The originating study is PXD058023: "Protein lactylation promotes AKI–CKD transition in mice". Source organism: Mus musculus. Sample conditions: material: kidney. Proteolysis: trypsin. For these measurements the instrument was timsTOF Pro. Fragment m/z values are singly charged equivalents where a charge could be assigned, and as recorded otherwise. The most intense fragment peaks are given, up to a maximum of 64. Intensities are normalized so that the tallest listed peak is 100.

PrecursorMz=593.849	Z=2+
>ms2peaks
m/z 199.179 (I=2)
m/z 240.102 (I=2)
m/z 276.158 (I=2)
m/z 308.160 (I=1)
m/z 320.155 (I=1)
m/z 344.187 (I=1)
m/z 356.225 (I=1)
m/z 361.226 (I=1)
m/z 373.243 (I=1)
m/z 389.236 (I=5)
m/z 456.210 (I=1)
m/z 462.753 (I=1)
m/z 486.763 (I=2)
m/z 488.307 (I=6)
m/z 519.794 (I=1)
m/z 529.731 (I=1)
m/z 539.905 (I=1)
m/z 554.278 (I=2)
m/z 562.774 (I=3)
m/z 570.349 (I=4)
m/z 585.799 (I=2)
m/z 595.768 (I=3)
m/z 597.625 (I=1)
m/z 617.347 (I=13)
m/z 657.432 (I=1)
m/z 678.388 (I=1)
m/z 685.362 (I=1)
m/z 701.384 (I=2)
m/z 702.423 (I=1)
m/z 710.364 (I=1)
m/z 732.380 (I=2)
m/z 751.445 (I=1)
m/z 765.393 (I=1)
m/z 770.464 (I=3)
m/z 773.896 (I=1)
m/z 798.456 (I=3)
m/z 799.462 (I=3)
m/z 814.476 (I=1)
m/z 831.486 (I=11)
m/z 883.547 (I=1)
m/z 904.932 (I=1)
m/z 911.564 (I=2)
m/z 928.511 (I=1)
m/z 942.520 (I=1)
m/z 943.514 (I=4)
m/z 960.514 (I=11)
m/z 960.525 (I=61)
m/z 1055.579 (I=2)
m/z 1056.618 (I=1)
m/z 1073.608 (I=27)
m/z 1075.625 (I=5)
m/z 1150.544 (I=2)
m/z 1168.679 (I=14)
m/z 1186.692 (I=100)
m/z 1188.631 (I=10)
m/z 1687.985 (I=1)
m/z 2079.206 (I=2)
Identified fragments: [(276.16, "y_2 +EK"), (389.24, "y_3 +L"), (488.31, "y_4 +V"), (617.35, "y_5 +E"), (831.49, "y_6 +K(hib)"), (960.53, "y_7 +E"), (1073.61, "y_8 +L"), (356.23, "b_3 +LLE"), (570.35, "b_4 +K(hib)"), (798.46, "b_6 +EV"), (942.52, "y_7-18"), (943.51, "y_7-17"), (1055.58, "y_8-18"), (199.18, "a_2"), (770.46, "a_6"), (1186.69, "precursor")]
Best match: LLEK(hib)EVLEK [highly likely]
PTMs: hydroxyisobutyrylation on K4; Chemical formula: C54H95N11O18; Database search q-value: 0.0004; From protein: Mitochondrial inner membrane m-AAA protease component AFG3L1 (Afg3l1, Q920A7); Precursor neutral mass: 1185.683 Da